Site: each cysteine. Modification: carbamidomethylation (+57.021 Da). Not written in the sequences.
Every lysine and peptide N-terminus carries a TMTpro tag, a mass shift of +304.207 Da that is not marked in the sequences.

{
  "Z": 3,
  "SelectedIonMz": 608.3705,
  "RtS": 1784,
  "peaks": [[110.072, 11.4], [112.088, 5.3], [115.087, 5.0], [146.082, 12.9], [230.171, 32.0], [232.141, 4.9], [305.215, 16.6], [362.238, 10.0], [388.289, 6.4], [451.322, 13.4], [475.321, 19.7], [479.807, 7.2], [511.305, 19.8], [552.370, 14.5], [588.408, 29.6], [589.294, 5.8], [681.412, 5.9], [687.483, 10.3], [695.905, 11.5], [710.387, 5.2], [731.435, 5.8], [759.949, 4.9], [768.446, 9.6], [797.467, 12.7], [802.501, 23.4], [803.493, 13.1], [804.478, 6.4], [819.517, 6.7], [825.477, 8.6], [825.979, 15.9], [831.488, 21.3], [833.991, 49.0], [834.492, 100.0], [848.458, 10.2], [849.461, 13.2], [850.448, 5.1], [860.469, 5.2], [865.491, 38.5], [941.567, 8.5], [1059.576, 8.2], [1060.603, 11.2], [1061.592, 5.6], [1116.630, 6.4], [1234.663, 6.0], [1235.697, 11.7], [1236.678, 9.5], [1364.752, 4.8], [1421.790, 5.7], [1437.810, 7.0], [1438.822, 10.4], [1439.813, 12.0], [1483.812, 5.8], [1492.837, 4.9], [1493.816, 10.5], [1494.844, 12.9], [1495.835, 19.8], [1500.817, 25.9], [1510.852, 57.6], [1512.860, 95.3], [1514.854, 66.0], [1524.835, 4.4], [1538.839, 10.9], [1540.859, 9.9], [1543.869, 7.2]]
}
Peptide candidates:
- GLLVDRPSETK - high
Mods: only the fixed ones
Species: Mus musculus
Fragment ions: {"451.322": "y(1)", "552.370": "y(2)", "681.412": "y(3)", "768.446": "y(4)", "865.491": "y(5)", "511.305": "y(6)++", "1235.697": "y(8)", "731.435": "y(10)++", "362.238": "b(1)", "475.321": "b(2)", "588.408": "b(3)", "687.483": "b(4)", "802.501": "b(5)", "479.807": "b(6)++", "941.567": "b(6)-NH3", "112.088": "imm R-NH3", "305.215": "cleaved tag"}

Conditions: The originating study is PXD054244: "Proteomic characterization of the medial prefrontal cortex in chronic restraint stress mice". The sample originates from Mus musculus. Experimental condition: material: medial prefrontal cortex. Digestion was done with trypsin. The instrument was Orbitrap Fusion Lumos.